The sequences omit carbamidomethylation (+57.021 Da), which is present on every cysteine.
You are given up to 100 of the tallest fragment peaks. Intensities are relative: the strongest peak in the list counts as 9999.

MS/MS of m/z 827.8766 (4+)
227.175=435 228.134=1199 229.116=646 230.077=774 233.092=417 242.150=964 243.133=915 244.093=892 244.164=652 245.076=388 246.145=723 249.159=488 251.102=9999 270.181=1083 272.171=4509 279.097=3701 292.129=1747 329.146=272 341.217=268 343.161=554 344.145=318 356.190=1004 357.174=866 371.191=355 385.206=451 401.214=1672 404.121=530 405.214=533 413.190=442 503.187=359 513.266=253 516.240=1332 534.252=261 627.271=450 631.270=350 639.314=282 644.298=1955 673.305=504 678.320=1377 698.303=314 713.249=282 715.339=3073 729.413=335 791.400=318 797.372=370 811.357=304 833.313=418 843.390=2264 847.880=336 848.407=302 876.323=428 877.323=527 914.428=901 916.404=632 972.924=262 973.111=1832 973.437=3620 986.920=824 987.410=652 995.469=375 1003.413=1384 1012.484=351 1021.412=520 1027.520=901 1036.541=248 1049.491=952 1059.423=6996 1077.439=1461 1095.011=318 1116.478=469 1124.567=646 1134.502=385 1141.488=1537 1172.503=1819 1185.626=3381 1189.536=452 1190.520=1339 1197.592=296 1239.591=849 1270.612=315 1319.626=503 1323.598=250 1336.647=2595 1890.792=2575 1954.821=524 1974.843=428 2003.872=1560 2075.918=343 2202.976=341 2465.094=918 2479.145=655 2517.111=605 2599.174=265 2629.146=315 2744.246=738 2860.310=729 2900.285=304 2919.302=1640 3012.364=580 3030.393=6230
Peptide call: DYLGDFIEHYAQLGPSQPPDLAQAQDEPR with a potassium ion in place of a proton (+37.956 Da) (unlocalised)
Assignment confidence: 40%
Peak labels: 229.116 (int DL); 242.150 (int QL); 243.133 (int IE); 244.093 (int QD); 245.076 (int DE); 251.102 (a2); 272.171 (y2); 279.097 (b2); 401.214 (y3); 413.190 (y7-H2O++); 516.240 (y4); 627.271 (y5-NH3); 644.298 (y5); 698.303 (y6-NH3); 715.339 (y6); 843.390 (y7); 914.428 (y8); 973.111 (y26+++); 986.920 (b17++); 1027.520 (y9); 1141.488 (b20++); 1189.536 (b21-NH3++); 1239.591 (y11); 1319.626 (y12-NH3); 1336.647 (y12); 1954.821 (b17-H2O); 2860.310 (y25); 2900.285 (y26-NH3); 3012.364 (y27-H2O); 3030.393 (y27)

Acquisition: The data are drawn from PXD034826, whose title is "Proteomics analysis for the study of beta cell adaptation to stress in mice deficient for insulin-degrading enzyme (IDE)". organism=Mus musculus. Sample conditions: strain: NOD; material: pancreatic islets. Digestion enzyme: trypsin. Source instrument: timsTOF. Processing: isotope clusters collapsed and converted to charge 1; other peaks left as measured.